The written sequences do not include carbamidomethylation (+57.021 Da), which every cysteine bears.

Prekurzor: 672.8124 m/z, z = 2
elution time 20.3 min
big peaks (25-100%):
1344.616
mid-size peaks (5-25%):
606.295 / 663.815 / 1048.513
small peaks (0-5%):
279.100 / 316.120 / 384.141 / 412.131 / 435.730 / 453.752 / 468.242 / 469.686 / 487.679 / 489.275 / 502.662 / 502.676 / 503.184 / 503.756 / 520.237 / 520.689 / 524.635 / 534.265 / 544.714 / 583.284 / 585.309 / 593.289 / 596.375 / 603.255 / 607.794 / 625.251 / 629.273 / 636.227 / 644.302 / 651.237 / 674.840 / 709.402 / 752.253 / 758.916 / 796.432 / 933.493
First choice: LRPNIDSHDYD (99%)
Molecular formula: C57H85N17O21
Share of listed intensity explained: 72%
Bond coverage: 5 of 10
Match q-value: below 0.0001
Protein match: Translation initiation factor IF-3 (infC, B8H312)
Residues: 95-105
Species: Caulobacter vibrioides
Measured neutral mass: 1343.610 Da
Peptide ends: one end was not made by the enzyme
Fragment matches:
y2-18 279.100
b10(2+) 606.295
y5 636.227
parent-18(2+) 663.815
b6 709.402
b7 796.432
b8 933.493
b9 1048.513
parent 1344.616

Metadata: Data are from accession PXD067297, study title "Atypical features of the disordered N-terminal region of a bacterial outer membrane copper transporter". Organism of origin: Caulobacter vibrioides NA1000. The sample was digested using trypsin. Acquisition instrument: timsTOF Pro.